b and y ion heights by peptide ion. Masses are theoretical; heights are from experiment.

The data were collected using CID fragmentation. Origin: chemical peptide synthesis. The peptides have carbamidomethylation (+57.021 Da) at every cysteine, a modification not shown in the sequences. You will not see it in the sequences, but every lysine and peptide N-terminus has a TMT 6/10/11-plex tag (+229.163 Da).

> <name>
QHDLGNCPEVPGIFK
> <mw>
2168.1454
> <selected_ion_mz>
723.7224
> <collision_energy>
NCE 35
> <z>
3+
[376.28,70] y_1
[395.75,160] y_5^2
[445.29,30] y_6^2
[447.74,20] b_6^2
[523.34,180] y_2
[527.75,110] b_7^2
[558.34,70] y_8^2
[610.31,50] b_3
[636.43,40] y_3
[638.35,40] y_9^2
[640.80,510] b_9^2
[690.33,950] b_10^2
[693.45,80] y_4
[695.37,40] y_10^2
[767.37,40] b_12^2
[780.42,30] b_5
[790.50,1000] y_5
[823.91,130] b_13^2
[889.57,60] y_6
[894.46,40] b_6
[897.45,40] b_14^2
[906.47,10] y_14^2
[1054.49,100] b_7
[1115.67,50] y_8
[1379.66,80] b_10

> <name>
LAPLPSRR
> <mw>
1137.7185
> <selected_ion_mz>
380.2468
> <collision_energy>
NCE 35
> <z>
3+
[175.12,190] y_1
[258.16,720] y_4^2
[314.70,10] y_5^2
[331.22,20] y_2
[343.25,40] b_1
[363.22,60] y_6^2
[398.74,60] y_7^2
[414.29,1000] b_2
[418.25,90] y_3
[482.81,250] b_7^2
[511.34,40] b_3
[515.30,540] y_4
[624.43,270] b_4
[628.39,10] y_5

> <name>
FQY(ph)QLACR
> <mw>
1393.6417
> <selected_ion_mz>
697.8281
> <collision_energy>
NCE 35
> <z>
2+
[335.15,390] y_2
[377.24,360] b_1
[406.19,280] y_3
[445.68,20] y_6^2
[505.30,310] b_2
[509.71,20] y_7^2
[519.27,180] y_4
[647.33,120] y_5
[748.33,190] b_3
[876.39,460] b_4
[890.36,230] y_6
[989.47,650] b_5
[1018.42,180] y_7
[1060.51,1000] b_6
[1220.54,370] b_7

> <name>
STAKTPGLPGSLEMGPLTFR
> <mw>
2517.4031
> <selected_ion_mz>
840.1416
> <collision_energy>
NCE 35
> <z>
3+
[317.20,43] b_1
[322.19,11] y_2
[418.25,32] b_2
[423.24,32] y_3
[423.78,151] b_4^2
[474.30,301] b_5^2
[475.74,21] y_8^2
[489.29,54] b_3
[522.83,21] b_6^2
[532.28,21] y_9^2
[536.32,21] y_4
[551.34,645] b_7^2
[575.80,21] y_10^2
[604.31,21] y_11^2
[607.88,817] b_8^2
[633.37,118] y_5
[652.84,151] y_12^2
[656.41,54] b_9^2
[684.92,86] b_10^2
[690.39,247] y_6
[709.38,32] y_13^2
[728.43,204] b_11^2
[737.89,11] y_14^2
[784.97,97] b_12^2
[786.42,108] y_15^2
[821.43,387] y_7
[846.54,86] b_4
[849.50,172] b_13^2
[915.02,172] b_14^2
[943.53,215] b_15^2
[947.59,172] b_5
[950.48,226] y_8
[992.05,21] b_16^2
[1015.57,97] y_17^2
[1044.65,11] b_6
[1048.59,65] b_17^2
[1051.09,32] y_18^2
[1063.56,118] y_9
[1099.12,43] b_18^2
[1101.67,194] b_7
[1150.59,97] y_10
[1172.65,108] b_19^2
[1207.61,129] y_11
[1214.75,247] b_8
[1304.67,1000] y_12
[1417.75,32] y_13
[1474.77,32] y_14
[1571.83,172] y_15
[1672.87,32] y_16